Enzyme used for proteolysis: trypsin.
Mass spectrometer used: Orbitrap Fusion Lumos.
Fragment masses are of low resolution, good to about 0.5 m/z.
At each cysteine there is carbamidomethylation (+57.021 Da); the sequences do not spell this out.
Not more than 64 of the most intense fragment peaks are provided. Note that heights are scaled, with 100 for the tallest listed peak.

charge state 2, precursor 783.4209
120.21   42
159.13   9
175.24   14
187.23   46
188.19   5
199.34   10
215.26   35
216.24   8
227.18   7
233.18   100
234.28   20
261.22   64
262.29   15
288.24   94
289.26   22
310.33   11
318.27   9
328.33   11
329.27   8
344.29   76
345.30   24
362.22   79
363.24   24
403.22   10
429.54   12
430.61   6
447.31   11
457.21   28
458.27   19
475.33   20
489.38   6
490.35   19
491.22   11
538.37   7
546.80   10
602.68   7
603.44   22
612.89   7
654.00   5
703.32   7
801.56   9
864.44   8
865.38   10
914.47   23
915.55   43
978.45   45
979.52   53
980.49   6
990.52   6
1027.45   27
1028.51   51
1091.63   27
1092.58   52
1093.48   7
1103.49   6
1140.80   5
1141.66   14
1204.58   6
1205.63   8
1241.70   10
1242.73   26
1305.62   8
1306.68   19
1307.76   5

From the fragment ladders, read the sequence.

The neutral mass of the precursor (m/z 783.4209, 2+) is 1564.827 Da.

Beginning at water plus a proton (19.018), read the y ions from the C-terminus:
y1 175.24: +156.22 = R
y2 288.24: +113.00 = L/I
y3 403.22: +114.98 = D
y4 490.35: +87.13 = S
y5 603.44: +113.09 = L/I
y7 864.44: +261.00 = a gap, perhaps C(+57.02) + T, or F + N, or M(+15.99) + N
y8 978.45: +114.01 = N
y9 1091.63: +113.18 = L/I
y10 1204.58: +112.95 = L/I
y11 1305.62: +101.04 = T
Mass difference, last y ion to MH+: 260.21 = a gap, perhaps E + M, or F + L/I, or L/I + M(+15.99), or P + Y

b ladder from the N-terminus, baseline proton = 1.007:
b2 261.22: +260.21 = a gap, perhaps E + M, or F + L/I, or L/I + M(+15.99), or P + Y
b3 362.22: +101.00 = T
b4 475.33: +113.11 = L/I

Partial sequence: (260.21 Da)TLLN(261.00 Da)LSDLR. Mass does not tell L from I, so L stands for either.

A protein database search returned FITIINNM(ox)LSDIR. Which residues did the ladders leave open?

FI accounts for the 260.21 gap (calc. 260.152).
NM(ox) accounts for the 261.00 gap (calc. 261.078).
Whole peptide: calculated 1564.828 Da, measured 1564.827.

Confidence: confident
Annotated peaks: 175.24 [y1] | 233.18 [a2] | 261.22 [b2] | 288.24 [y2] | 344.29 [b3-H2O] | 362.22 [b3] | 363.24 [b3+i] | 403.22 [y3] | 447.31 [a4] | 457.21 [b4-H2O] | 475.33 [b4] | 490.35 [y4] | 603.44 [y5] | 864.44 [y7] | 978.45 [y8] | 1091.63 [y9] | 1204.58 [y10] | 1305.62 [y11]